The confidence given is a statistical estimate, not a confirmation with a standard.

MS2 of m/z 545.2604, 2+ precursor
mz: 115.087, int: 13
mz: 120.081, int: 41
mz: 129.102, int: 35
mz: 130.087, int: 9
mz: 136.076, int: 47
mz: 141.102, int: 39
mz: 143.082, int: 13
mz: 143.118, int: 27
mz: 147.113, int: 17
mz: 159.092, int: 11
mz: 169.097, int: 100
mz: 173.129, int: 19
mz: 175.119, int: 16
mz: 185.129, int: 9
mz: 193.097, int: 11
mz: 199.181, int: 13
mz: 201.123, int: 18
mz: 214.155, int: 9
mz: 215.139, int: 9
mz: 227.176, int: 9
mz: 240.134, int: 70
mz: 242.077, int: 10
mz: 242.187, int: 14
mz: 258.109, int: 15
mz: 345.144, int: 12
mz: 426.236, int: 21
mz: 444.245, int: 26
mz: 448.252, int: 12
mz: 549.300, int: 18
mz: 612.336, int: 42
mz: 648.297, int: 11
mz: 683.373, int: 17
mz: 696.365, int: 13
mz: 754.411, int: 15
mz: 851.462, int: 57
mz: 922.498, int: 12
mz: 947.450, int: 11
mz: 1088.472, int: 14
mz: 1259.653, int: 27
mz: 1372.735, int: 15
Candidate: no peptide assigned

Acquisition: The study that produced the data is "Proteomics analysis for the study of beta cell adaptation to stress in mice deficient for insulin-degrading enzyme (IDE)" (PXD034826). Organism(s): Mus musculus. The study asks how deficiency of insulin-degrading enzyme (IDE) affects protein homeostasis and the unfolded protein response in pancreatic beta cells. Islets from three IDE knockout and three wild-type non-obese diabetic (NOD) mice were compared by label-free proteomics, each sample injected three times. The sample: strain: NOD; material: pancreatic islets. Protease for the digest: trypsin. Measured on timsTOF. These are deconvoluted peaks, so an ion of higher charge, the precursor included, can appear at its 1+ m/z.